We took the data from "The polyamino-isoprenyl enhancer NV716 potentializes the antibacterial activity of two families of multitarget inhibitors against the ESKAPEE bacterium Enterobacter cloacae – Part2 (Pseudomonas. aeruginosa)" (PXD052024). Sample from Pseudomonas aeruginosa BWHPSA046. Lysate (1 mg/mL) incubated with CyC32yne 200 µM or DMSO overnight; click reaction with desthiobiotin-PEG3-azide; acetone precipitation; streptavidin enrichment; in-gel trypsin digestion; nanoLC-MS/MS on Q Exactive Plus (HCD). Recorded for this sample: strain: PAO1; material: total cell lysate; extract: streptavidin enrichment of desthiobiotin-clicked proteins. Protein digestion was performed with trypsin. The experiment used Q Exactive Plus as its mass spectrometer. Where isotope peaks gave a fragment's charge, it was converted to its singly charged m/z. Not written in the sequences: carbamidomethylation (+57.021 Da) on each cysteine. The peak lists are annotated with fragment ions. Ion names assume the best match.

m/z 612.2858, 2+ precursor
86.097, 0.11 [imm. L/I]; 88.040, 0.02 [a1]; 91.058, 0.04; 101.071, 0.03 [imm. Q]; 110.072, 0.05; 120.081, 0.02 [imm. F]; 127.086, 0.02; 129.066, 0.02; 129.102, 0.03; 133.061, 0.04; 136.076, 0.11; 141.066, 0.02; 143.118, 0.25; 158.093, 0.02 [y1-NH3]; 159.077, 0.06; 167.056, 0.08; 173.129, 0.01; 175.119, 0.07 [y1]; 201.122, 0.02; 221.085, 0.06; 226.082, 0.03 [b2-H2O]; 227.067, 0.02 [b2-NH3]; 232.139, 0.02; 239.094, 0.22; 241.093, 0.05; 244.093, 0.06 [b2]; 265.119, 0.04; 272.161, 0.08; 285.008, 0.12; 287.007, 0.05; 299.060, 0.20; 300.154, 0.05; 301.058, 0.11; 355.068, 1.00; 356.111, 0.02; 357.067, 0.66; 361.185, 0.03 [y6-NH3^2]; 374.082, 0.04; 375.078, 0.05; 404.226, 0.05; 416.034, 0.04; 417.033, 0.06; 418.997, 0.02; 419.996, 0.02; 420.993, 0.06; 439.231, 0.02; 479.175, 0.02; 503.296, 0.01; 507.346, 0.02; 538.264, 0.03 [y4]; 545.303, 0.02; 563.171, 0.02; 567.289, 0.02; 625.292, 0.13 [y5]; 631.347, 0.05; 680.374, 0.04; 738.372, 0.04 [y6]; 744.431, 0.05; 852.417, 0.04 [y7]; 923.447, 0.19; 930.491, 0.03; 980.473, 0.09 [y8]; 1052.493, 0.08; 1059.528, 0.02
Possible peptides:
1. DQQNISSFER	0.90
Modified residues: none
Calculated mass: 1222.5578 Da
Error: -0.6 ppm
Matched intensity: 14%
Backbone bonds with an ion: 6 of 9
Source protein: HTH-type quorum-sensing regulator RhlR (rhlR, P54292)
Taxon: Pseudomonas aeruginosa
Neutral mass: 1222.557 Da
Residues the ladder does not order: D1-Q2, S7-E9